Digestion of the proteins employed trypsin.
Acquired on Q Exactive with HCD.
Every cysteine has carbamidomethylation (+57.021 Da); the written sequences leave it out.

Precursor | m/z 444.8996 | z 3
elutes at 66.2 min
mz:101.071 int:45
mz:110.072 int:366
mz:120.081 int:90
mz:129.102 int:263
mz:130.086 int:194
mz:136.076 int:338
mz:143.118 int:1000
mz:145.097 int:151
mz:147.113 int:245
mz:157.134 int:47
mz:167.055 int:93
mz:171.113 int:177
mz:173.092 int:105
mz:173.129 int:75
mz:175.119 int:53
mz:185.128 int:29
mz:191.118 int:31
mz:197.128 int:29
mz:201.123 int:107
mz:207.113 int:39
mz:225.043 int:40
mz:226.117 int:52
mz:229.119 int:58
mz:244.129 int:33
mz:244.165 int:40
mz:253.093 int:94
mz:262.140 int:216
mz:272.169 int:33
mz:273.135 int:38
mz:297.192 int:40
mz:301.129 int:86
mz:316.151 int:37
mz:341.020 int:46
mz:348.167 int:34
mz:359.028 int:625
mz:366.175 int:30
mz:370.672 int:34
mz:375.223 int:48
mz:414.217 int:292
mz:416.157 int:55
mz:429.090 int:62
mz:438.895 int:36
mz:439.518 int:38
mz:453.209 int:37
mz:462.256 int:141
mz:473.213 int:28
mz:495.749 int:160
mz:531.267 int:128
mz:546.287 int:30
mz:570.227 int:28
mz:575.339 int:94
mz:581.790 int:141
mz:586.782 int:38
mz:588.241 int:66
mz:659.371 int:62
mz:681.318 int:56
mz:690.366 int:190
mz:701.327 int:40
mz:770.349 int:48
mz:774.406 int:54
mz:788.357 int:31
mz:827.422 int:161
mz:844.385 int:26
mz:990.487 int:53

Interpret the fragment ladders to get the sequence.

The precursor, m/z 444.8996 with charge state 3+, has neutral mass 1331.677 Da.

In the y series, reading runs from the C-terminus and begins at water plus a proton (19.018):
y1 147.113: +128.095 = K
y2 262.140: +115.027 = D
y3 375.223: +113.083 = L/I
y4 462.256: +87.033 = S
y5 575.339: +113.083 = L/I
y6 690.366: +115.027 = D
y7 827.422: +137.056 = H
y8 990.487: +163.065 = Y
From the end of the y ladder to the whole peptide (MH+): 342.20 = possibly R + W (order not shown)

Result: [342.20]YHDLSLDK, incomplete where a mass is shown. L is written for L/I.

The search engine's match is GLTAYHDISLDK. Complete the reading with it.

GLTA accounts for the 342.20 gap (calc. 342.190).
Peptide mass: 1331.672 Da (calculated).

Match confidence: 99%
Assignments:
a2	143.118
imm H	110.072
imm Y	136.076
y7^2	414.217
y1-H2O	129.102
y1	147.113
y2	262.140
y1-NH3	130.086
y6	690.366
b2	171.113
y7	827.422
y8^2	495.749
internal TA-CO	145.097
y4	462.256
y10^2	581.790
y9^2	531.267
internal IS	201.123
internal TA	173.092
internal HD	253.093
y5	575.339
internal YH	301.129
internal IS-CO	173.129
internal DI	229.119
internal YHD	416.157
y8	990.487
y3	375.223
a3	244.165
internal YH-CO	273.135
internal DIS	316.151
internal HDIS	453.209
prec-H2O^3	438.895
b7-H2O^2	370.672
y2-H2O	244.129
internal HDI	366.175
internal TAYH	473.213